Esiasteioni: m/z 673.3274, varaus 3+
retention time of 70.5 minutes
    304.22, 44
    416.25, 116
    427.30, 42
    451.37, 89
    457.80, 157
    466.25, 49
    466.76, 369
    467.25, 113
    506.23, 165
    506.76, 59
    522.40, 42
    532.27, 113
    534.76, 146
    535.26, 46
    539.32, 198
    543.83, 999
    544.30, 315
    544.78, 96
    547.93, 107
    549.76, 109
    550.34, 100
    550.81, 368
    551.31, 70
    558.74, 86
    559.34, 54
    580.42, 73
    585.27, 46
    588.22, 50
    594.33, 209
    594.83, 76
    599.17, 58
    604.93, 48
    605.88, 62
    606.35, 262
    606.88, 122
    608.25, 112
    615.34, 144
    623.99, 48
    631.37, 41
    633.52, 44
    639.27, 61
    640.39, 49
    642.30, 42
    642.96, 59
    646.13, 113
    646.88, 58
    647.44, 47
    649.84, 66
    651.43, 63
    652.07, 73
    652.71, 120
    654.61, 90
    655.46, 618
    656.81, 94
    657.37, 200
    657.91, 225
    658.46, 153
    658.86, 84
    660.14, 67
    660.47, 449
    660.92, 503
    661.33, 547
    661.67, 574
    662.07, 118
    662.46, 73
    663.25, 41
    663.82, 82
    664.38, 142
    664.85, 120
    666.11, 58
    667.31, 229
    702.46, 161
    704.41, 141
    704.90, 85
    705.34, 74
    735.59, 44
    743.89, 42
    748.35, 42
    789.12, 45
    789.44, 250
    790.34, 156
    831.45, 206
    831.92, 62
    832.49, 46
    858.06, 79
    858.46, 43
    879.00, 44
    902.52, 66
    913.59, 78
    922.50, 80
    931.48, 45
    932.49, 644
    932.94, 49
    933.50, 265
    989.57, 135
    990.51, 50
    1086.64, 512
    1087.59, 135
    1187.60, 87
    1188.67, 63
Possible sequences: {"[TMTpro]-SM[Oxidation]YETPSLEQDLER": "firm"}
Theoretical neutral mass: 2016.9635 Da
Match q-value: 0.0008
Order not fixed by the main ion series: S1-M2, D11-L12
Peak annotations:
304.22	y2
532.27	y4
660.47	y5
789.44	y6
902.52	y7
989.57	y8
1086.64	y9
543.83	y9++
1187.60	y10
594.33	y10++
539.32	b2
702.46	b3
831.45	b4
932.49	b5
466.76	b5++
558.74	b7++
615.34	b8++
743.89	b10++
858.06	b12++
922.50	b13++
606.35	b8-H2O++
790.34	y6 M+1
990.51	y8 M+1
1087.59	y9 M+1
1188.67	y10 M+1

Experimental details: The sample comes from Macaca mulatta. Sample conditions: run type: fraction series; material: seminal fluid; mixed conditions: pre-THC, moderate THC, heavy THC and post-discontinuation samples plus pooled reference. Enzyme used for proteolysis: trypsin. The mass spectrometer used for acquisition was Orbitrap Fusion. Low-resolution MS/MS; allow 0.5 m/z on fragment masses.